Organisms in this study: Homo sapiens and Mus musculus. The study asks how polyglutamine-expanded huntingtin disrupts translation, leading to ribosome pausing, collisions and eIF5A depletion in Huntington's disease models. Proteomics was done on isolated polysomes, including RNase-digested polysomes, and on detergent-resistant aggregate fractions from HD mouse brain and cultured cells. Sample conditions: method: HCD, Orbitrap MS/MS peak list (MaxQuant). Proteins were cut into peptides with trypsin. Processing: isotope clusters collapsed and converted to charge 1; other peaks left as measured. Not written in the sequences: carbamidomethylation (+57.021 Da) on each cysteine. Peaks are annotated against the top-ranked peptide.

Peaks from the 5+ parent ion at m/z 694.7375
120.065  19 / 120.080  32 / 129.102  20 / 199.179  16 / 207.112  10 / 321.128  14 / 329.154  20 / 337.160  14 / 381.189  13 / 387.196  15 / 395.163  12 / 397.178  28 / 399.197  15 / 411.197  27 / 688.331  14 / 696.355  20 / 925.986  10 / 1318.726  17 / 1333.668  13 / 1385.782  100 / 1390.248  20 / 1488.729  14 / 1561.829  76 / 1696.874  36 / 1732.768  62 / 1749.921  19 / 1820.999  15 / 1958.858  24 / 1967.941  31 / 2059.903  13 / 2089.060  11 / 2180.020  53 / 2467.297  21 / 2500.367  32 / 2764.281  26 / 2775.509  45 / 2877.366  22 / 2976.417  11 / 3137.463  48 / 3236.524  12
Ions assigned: y24 at 2764.28, y25 +L at 2877.37, y26 +V at 2976.42, y26++ at 1488.73, y1-H2O at 129.10, a2 at 207.11, immonium F at 120.08
Peptide call: FSVCVLGDQQHCDEAKAVDIPHM[Oxidation]DIEALKK
ID confidence: tentative, 60%
Runners-up: anything else, tentative, 40%